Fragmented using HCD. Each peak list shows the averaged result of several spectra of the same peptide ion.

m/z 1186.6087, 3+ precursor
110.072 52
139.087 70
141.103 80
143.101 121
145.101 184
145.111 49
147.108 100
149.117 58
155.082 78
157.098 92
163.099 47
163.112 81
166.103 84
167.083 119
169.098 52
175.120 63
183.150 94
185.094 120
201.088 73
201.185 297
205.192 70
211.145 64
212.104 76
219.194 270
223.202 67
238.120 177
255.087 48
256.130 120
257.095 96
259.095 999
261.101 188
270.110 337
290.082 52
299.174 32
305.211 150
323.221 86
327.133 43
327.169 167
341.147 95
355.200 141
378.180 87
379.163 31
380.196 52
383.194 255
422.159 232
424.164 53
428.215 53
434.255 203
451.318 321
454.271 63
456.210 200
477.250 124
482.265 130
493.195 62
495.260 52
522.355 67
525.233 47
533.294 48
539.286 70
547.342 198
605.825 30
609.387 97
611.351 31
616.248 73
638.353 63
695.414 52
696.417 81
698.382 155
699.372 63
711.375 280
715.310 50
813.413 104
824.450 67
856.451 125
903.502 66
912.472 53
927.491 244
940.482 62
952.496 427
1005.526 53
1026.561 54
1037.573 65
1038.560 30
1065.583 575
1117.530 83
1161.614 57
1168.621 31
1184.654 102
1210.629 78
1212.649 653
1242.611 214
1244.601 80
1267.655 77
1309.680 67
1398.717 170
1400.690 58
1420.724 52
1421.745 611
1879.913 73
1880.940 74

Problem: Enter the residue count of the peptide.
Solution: 28 residues long.

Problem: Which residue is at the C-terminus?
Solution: K, that is, lysine.

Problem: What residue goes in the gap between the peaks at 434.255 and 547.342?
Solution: They sit 113.087 apart, and that matches leucine or isoleucine (L/I) (residue mass 113.084).

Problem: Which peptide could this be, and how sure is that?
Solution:
#1 (itraq8)-EIFEELFPLPSAAEC(cam)VPGGPSVAC(cam)SSAK(itraq8) 99%

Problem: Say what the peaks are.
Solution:
212.104: PGG internal
238.120: PSA-18 internal
256.130: PSA internal
305.211: whole tag
327.169: PSAA internal
355.200: PSVA internal
434.255: b1
451.318: y1
456.210: PSAAE internal
495.260: PGGPSV internal
522.355: y2
547.342: b2
605.825: y9^2
609.387: y3
616.248: PSAAEC(cam) internal
696.417: y4
711.375: y12^2
856.451: y5
927.491: y6
952.496: b5
1026.561: y7
1037.573: a6
1038.560: a6+i
1065.583: b6
1184.654: a7
1210.629: y9
1212.649: b7
1267.655: y10
1309.680: b8
1421.745: y12
1880.940: y16